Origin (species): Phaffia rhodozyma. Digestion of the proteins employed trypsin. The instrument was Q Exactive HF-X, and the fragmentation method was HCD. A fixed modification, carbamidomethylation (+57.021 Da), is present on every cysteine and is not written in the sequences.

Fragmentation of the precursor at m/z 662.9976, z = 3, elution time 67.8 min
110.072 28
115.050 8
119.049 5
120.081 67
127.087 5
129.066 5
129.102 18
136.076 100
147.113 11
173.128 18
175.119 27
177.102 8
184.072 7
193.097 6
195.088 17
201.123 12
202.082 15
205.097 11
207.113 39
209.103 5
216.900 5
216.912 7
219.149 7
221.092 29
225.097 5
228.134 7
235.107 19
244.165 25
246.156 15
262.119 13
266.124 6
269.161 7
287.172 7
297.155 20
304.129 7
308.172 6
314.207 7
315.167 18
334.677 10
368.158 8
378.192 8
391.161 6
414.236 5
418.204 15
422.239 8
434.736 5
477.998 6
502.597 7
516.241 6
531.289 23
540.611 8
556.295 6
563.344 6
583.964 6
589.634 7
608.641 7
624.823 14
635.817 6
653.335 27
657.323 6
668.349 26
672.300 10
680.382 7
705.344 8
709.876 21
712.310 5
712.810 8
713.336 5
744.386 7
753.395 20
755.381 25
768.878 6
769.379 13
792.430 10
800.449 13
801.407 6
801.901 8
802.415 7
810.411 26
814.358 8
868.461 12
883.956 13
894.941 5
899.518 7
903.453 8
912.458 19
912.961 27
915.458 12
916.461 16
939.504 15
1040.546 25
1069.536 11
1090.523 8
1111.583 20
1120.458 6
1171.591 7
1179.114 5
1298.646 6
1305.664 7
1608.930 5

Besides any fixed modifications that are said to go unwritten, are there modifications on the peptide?
None.

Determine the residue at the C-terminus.
R = arginine.

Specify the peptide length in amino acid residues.
18 residues long.

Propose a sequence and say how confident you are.
* YGFNSLGHATALSHIQDR 99%

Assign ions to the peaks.
175.119: y1
418.204: y3
531.289: y4
668.349: y5
334.677: y5++
755.381: y6
378.192: y6++
868.461: y7
434.736: y7++
939.504: y8
1040.546: y9
1111.583: y10
556.295: y10++
624.823: y11++
1305.664: y12
653.335: y12++
709.876: y13++
753.395: y14++
810.411: y15++
540.611: y15+++
883.956: y16++
589.634: y16+++
912.458: y17++
608.641: y17+++
221.092: b2
368.158: b3
744.386: y14-H2O++
801.407: y15-H2O++
801.901: y15-NH3++
903.453: y17-H2O++
193.097: a2
657.323: p-NH3+++
173.128: internal SL-CO
177.102: internal GF-CO
184.072: internal NS-H2O
195.088: internal GH
201.123: internal SL
202.082: internal NS
205.097: internal GF
209.103: internal HA
225.097: internal SH
262.119: internal FN
266.124: internal GHA
297.155: internal NSL-H2O
308.172: internal LGH
315.167: internal NSL
110.072: immonium H
120.081: immonium F
136.076: immonium Y
912.961: y17++ isotope